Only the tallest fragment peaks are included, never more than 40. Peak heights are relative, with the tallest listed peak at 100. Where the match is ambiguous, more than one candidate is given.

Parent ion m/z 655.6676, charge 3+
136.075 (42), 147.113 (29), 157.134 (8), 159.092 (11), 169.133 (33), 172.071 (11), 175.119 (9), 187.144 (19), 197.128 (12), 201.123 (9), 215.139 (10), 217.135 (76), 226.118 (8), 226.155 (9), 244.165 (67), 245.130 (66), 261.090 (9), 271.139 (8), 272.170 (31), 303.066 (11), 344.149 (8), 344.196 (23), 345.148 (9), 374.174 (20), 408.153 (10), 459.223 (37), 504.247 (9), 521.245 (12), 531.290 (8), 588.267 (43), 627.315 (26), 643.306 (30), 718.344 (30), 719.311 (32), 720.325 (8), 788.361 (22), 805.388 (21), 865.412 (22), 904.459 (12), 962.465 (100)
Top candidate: LMEFLGNVVPFVS[+27.9949]EMPK (prob. 0.85)
PTMs: formylation on S13; Explained intensity: 73%; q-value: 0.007; Precursor neutral mass: 1963.981 Da
Peaks accounted for:
y8 962.47
a2 217.14
y2 244.17
b2 245.13
PFVS[+27.9949]E internal 588.27
PFVS[+27.9949] internal 459.22
VP-CO internal 169.13
PFVS[+27.9949]EM internal 719.31
y6 718.34
y1 147.11
VPF internal 344.20
b7-NH3 788.36
y7 865.41
b7 805.39
b3 374.17
b4 521.25
b8 904.46
VP internal 197.13
GN internal 172.07
y4 504.25
ME internal 261.09
y2-H2O 226.16
GNV internal 271.14

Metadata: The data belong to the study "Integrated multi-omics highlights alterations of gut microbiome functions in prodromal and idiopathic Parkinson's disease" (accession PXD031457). Fecal proteins reduced (DTT), alkylated (iodoacetamide), SP3 bead clean-up, trypsin digestion, two peptide elution fractions; nanoLC on Acclaim PepMap C18 coupled via TriVersa NanoMate to Q Exactive HF, full MS 350-1550 m/z at 120,000 resolution, label-free. Sample conditions: organism: human gut metagenome; material: feces. Proteins were digested with trypsin. Data were collected on Q Exactive HF.